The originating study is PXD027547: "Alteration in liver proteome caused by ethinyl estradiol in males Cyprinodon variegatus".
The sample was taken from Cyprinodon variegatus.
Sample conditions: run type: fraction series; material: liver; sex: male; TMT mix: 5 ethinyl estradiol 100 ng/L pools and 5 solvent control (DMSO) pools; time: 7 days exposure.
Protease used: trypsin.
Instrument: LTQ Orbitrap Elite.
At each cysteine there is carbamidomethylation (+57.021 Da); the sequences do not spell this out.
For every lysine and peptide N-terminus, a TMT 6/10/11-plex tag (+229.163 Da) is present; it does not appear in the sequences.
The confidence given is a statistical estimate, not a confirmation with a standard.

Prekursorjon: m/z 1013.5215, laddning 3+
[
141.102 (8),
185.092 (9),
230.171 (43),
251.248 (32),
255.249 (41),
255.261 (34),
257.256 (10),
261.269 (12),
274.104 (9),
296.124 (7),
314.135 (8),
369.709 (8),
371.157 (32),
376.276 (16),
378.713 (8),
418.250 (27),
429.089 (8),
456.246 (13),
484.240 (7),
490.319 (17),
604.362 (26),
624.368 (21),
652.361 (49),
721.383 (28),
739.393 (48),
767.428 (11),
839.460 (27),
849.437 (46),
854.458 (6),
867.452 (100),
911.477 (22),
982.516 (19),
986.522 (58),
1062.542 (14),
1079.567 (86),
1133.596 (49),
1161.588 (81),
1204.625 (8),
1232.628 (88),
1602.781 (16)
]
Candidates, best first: {"ATP(+15.99)HSQFFAPSEGIMLPAGSYNNK": "fairly confident, 95%"}
PTMs: oxidation on P3
Elemental formula: C131[13C]8H210N32[15N]2O40S
Monoisotopic mass: 3037.5373 Da
Precursor mass error: +1.8 ppm
Matched intensity: 79%
Bonds covered: 14 of 23
Taxon: Cyprinodon variegatus
Precursor neutral mass: 3037.543 Da
Peptide ends: one end was not made by the enzyme
Residues the ladder does not order: A1-H4, P10-G13, I14-L16
Peaks accounted for: {"185.09": "internal PS", "230.17": "tag ion", "274.10": "internal SEG", "296.12": "internal PSE-H2O", "314.14": "internal PSE", "371.16": "internal PSEG", "376.28": "y1", "456.25": "y6^2+", "484.24": "internal PSEGI", "490.32": "y2", "604.36": "y3", "624.37": "a4", "652.36": "b4", "721.38": "b5-H2O", "739.39": "b5", "767.43": "y4", "839.46": "a6", "849.44": "b6-H2O", "854.46": "y5", "867.45": "b6", "911.48": "y6", "982.52": "y7", "1062.54": "y8-NH3", "1079.57": "y8", "1133.60": "a8", "1161.59": "b8", "1204.63": "a9", "1232.63": "b9", "1602.78": "b13"}